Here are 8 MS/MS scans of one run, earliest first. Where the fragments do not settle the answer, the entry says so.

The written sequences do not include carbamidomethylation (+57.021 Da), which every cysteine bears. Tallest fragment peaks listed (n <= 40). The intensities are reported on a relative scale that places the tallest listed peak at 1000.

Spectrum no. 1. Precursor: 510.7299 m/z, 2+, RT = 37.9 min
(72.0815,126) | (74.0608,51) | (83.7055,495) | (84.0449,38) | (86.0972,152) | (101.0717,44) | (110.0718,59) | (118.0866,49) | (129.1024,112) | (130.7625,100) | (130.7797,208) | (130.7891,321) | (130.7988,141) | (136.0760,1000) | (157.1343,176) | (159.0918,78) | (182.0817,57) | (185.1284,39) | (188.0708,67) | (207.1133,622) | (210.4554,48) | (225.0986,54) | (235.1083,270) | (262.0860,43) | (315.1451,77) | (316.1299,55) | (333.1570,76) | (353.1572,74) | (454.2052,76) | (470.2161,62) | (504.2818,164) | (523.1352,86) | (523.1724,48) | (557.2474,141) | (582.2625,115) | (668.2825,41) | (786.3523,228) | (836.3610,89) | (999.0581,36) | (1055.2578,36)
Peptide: YATQSHQW - 99%
Matched intensity: 53%
Matched peaks:
immonium Y	136.08
a2+	207.11
b2+	235.11
y6+	786.35
y4+	557.25
immonium W	159.09
y2-H2O+	315.15
int(TQSH)	454.21
y2+	333.16
int(QSH)	353.16
y3+	470.22
immonium H	110.07
y2-NH3+	316.13
int(SH)	225.10
immonium T	74.06
immonium Q	101.07
y5-NH3+	668.28
immonium Q-NH3	84.04

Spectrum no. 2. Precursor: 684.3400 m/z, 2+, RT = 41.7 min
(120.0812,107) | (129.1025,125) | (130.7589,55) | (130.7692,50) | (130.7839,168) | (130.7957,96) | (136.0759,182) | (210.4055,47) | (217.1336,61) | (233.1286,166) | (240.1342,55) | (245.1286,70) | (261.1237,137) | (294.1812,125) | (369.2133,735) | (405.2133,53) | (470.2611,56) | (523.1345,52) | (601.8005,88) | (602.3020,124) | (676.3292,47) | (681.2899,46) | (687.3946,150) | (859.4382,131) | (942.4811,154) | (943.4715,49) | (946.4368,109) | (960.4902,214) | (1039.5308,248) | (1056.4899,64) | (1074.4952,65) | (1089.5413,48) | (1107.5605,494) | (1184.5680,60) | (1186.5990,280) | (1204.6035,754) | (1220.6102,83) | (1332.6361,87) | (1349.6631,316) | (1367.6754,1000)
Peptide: YPFTGDHKQKF - 99%
Matched intensity: 67%
Matched peaks:
precursor+	1367.68
y10+	1204.60
y9+	1107.56
y10-H2O+	1186.60
y8+	960.49
immonium Y	136.08
a2+	233.13
y8-H2O+	942.48
y5+	687.39
b2+	261.12
y7+	859.44
y2+	294.18
b10++ iso1	602.30
b8+	946.44
immonium F	120.08
b10++	601.80
int(PF)	245.13
b9+	1074.50
b9-H2O+	1056.49
int(PF-CO)	217.13
y3-NH3+	405.21
y8-NH3+	943.47
y9-H2O+	1089.54
b6+	681.29

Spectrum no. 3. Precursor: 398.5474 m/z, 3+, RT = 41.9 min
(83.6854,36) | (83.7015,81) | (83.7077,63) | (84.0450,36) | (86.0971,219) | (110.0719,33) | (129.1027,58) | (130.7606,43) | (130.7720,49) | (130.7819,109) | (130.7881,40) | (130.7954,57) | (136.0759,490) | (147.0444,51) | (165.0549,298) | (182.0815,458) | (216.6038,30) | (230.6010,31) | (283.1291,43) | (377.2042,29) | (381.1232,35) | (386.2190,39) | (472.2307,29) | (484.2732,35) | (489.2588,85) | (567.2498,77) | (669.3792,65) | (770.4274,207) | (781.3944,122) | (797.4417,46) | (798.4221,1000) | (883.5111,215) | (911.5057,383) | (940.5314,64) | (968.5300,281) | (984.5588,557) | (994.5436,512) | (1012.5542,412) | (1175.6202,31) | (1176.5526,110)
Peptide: RLRENELTY - 90%
Matched intensity: 72%
Matched peaks:
b6+	798.42
a8+	984.56
b8-H2O+	994.54
immonium Y	136.08
y1+	182.08
b8+	1012.55
b7+	911.51
immonium L/I	86.10
a7+	883.51
a6+	770.43
b6-NH3+	781.39
b5+	669.38
y2+	283.13
immonium E-H2O	84.05

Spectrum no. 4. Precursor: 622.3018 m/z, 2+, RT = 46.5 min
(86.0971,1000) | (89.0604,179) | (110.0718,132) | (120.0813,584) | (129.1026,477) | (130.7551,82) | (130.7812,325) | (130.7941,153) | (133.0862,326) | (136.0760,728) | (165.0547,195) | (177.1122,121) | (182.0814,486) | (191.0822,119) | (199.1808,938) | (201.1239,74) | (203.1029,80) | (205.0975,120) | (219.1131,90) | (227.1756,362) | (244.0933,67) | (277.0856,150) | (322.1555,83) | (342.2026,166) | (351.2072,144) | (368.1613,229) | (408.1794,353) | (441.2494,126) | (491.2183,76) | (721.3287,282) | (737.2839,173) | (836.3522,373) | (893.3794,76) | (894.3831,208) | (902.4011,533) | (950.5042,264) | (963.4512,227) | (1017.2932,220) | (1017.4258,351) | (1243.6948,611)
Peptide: ILDPNDHSAVY - 90%
Matched intensity: 44%
Matched peaks:
immonium L/I	86.10
a2+	199.18
immonium Y	136.08
y8+	902.40
y1+	182.08
b2+	227.18
y9+	1017.43
b9+	963.45
b3+	342.20
immonium H	110.07

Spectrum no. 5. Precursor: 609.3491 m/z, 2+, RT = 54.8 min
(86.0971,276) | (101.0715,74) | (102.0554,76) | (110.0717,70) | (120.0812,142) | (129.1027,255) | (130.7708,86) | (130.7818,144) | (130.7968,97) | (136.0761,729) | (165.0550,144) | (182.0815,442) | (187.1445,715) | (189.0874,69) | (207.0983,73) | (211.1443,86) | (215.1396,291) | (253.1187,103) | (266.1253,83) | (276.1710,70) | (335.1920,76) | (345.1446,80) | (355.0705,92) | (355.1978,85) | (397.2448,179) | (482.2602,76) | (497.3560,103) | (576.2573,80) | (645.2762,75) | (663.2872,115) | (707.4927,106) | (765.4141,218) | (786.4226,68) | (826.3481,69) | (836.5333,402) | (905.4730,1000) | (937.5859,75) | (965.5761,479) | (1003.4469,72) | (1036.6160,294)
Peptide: RKVLPLEEAY - 99%
Matched intensity: 40%
Matched peaks:
immonium Y	136.08
b8+	965.58
y1+	182.08
b7+	836.53
b9+	1036.62
immonium L/I	86.10
b6+	707.49
y2+	253.12
b4+	497.36
immonium E	102.06
a8+	937.59

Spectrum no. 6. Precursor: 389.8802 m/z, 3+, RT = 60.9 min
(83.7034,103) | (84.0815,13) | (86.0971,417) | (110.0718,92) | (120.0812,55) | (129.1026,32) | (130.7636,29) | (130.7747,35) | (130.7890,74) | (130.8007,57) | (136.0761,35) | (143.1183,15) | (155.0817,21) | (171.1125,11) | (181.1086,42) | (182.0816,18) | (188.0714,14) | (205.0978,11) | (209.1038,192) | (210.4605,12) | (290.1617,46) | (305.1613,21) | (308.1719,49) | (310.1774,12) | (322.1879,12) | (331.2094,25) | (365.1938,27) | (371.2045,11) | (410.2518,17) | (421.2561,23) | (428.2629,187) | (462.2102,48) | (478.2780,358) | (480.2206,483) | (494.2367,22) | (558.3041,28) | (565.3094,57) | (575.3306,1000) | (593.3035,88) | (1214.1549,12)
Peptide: HAVGDIPGVRF - 99%
Matched intensity: 82%
Matched peaks:
y5+	575.33
b5+	480.22
immonium L/I	86.10
y4+	478.28
b2+	209.10
immonium H	110.07
b6+	593.30
a6+	565.31
immonium F	120.08
b3+	308.17
b5-H2O+	462.21
b3-H2O+	290.16
a2+	181.11
y5-NH3+	558.30
b4+	365.19
y3+	421.26
int(PG)	155.08
y2-NH3+	305.16
int(PGVR)	410.25
int(AV-CO)	143.12
y2+	322.19
int(AV)	171.11

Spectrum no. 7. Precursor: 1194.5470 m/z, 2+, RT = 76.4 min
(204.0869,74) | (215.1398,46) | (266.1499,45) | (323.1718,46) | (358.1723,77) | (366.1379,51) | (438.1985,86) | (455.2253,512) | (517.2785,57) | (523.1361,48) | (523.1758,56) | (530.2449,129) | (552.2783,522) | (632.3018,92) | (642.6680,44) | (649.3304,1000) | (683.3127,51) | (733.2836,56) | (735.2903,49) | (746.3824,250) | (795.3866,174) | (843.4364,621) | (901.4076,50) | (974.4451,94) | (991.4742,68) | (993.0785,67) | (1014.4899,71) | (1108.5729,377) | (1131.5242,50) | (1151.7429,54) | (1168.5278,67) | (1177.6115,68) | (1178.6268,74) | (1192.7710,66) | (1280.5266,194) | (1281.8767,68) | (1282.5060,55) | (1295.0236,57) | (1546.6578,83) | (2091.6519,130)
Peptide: MGMGVAGMPPFGM[+15.9949]PPAPPPPPPQN - 35%; else MGMGVAGM[+15.9949]PPFGMPPAPPPPPPQN - 25%; else MGM[+15.9949]GVAGMPPFGMPPAPPPPPPQN - 25%
Matched peaks for the first candidate:
y6+	649.33
y8+	843.44
y5+	552.28
y4+	455.23
y11+	1108.57
y7+	746.38
b13+	1280.53
y6-NH3+	632.30
y4-NH3+	438.20
y3+	358.17
int(PPPPQ)	517.28
int(PPQ)	323.17
int(PPA)	266.15

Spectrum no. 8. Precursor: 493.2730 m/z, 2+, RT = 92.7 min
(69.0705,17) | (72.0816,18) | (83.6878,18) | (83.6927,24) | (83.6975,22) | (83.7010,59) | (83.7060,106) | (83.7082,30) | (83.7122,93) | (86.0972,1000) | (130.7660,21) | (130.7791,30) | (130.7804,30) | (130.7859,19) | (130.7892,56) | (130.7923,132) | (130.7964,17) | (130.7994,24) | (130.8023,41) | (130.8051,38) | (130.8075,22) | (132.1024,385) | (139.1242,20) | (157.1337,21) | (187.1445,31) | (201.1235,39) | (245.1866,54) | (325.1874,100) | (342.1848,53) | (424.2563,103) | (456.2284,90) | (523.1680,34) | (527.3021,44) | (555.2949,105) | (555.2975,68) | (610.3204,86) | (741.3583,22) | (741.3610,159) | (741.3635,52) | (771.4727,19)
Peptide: MPLNVADLI - 98%
Matched intensity: 67%
Matched peaks:
immonium L/I	86.10
y1+	132.10
b7+	741.36
b5+	555.29
int(PLNV)	424.26
int(PLN)	325.19
b4+	456.23
int(PLNVAD)	610.32
y2+	245.19
b3+	342.18
a5+	527.30
immonium V	72.08

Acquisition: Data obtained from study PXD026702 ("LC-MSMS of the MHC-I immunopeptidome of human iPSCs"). Derived from Homo sapiens. The study profiles MHC class I-presented peptides of human induced pluripotent stem cells to find pluripotency-associated peptides that could serve as shared tumor-specific antigens. Three iPSC lines were analysed either untreated or after interferon gamma treatment to raise MHC-I levels, each in two technical injections. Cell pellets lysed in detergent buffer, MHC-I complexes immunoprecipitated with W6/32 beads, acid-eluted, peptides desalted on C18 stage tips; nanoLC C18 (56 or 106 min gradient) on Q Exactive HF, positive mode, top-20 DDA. The samples were not digested with a protease. MS instrument: Q Exactive HF.